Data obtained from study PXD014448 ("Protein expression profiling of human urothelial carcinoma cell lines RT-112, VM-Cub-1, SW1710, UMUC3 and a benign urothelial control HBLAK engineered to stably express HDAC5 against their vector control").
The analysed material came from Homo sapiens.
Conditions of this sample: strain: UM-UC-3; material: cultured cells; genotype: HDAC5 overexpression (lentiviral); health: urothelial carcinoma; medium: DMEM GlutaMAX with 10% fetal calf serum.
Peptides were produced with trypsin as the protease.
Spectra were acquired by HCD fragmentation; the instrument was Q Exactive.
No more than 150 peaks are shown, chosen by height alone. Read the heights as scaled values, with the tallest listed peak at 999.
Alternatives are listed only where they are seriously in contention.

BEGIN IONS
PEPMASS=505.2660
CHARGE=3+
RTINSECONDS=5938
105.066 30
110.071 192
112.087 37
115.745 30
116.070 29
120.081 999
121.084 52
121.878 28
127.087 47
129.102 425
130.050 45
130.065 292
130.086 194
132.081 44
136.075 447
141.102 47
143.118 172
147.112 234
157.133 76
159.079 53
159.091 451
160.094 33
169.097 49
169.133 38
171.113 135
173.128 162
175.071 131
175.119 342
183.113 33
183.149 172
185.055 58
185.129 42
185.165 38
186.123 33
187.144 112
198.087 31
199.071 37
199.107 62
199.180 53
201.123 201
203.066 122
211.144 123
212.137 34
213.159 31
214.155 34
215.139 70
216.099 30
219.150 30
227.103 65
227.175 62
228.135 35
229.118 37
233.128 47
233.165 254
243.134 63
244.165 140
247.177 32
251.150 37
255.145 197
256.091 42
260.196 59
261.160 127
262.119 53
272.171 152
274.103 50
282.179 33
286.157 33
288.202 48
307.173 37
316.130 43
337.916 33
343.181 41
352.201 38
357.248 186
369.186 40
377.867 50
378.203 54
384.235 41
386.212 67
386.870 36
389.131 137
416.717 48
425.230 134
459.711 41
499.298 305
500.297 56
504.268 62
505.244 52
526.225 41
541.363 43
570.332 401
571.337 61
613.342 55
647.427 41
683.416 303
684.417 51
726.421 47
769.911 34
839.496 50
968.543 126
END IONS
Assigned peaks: 175.119 is y1 +R, 272.171 is y2 +P, 386.212 is y3 +N, 499.298 is y4 +L, 570.332 is y5 +A, 683.416 is y6 +L, 203.066 is b2 +DS, 274.103 is b3 +A, 389.131 is b4 +D, 255.145 is y2-NH3, 369.186 is y3-NH3, 185.055 is b2-H2O, 256.091 is b3-H2O, 175.071 is a2, 112.087 is immonium R-NH3, 500.297 is y4 isotope, 571.337 is y5 isotope, 684.417 is y6 isotope
Hits:
- DSADIESILALNPR | 0.99
Modifications: none | Mass error: -1.5 ppm | Intensity explained: 24% | From protein: Dihydropyrimidine dehydrogenase [NADP(+)] (DPYD, Q12882) | Position in protein: 8-21 | Taxon: Homo sapiens | Residues the ladder does not order: D1-S2, I5-I8